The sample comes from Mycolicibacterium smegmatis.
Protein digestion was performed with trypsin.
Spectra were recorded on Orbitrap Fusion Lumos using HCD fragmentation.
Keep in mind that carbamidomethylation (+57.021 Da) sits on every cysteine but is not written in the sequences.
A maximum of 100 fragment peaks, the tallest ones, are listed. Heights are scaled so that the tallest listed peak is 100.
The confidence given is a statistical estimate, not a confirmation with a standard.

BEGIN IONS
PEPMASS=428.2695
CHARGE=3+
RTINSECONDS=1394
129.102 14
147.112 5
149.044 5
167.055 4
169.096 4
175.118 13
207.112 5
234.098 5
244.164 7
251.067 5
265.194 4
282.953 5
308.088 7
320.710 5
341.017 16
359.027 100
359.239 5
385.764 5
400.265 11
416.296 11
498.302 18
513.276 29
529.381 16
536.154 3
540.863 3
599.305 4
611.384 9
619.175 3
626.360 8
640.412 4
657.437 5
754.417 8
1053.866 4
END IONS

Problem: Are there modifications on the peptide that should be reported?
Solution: Negative.

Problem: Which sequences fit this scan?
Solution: RVAADLQILKR - near certain

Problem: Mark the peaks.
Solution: 175.12 -> y1; 416.30 -> y3; 529.38 -> y4; 265.19 -> y4^2; 657.44 -> y5; 385.76 -> y6^2; 513.28 -> b5; 626.36 -> b6; 754.42 -> b7; 640.41 -> y5-NH3; 320.71 -> y5-NH3^2

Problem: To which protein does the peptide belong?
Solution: Bbc-1 (MSMEI_1315, I7FFZ0), residues 163 to 173.

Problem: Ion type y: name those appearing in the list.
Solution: y1, y3, y4, y5 and y6.